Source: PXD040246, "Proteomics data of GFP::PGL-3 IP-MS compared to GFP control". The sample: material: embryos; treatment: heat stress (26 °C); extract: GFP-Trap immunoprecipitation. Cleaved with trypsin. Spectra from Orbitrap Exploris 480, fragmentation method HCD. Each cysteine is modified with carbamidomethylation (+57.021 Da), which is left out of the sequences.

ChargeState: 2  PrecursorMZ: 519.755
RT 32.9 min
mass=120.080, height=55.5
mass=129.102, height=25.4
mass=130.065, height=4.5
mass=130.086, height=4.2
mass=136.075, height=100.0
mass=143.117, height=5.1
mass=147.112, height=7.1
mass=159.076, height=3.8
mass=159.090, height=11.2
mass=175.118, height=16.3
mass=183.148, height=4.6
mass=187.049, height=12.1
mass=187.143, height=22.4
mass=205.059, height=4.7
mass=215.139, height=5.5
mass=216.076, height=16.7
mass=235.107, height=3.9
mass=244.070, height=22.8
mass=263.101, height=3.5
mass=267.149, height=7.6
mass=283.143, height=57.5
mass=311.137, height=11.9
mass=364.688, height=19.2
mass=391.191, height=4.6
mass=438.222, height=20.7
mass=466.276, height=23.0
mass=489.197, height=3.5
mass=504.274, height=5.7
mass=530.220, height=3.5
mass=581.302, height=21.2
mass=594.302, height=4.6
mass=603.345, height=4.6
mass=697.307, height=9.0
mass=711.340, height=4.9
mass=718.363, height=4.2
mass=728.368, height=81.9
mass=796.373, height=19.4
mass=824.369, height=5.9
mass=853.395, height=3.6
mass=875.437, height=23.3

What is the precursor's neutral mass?
In daltons, 1037.495, from (m/z − 1.00728) × 2.

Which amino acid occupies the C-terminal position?
Arginine [R].

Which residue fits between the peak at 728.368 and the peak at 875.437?
Difference 147.069, in line with phenylalanine (F) (residue mass 147.068).

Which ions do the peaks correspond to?
175.118: y1
466.276: y3
581.302: y4
728.368: y5
364.688: y5^2
875.437: y6
438.222: y6^2
311.137: b2
711.340: y5-NH3
283.143: a2
235.107: internal FD-CO
263.101: internal FD
120.080: F immonium
136.075: Y immonium

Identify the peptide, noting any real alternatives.
YFFDKYR
Conf.: 98%
Could also be: nothing close

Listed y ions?
y1, y3, y4, y5 and y6.

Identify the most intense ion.
The ion observed at m/z 136.075 is Y immonium. It represents the immonium ion of tyrosine.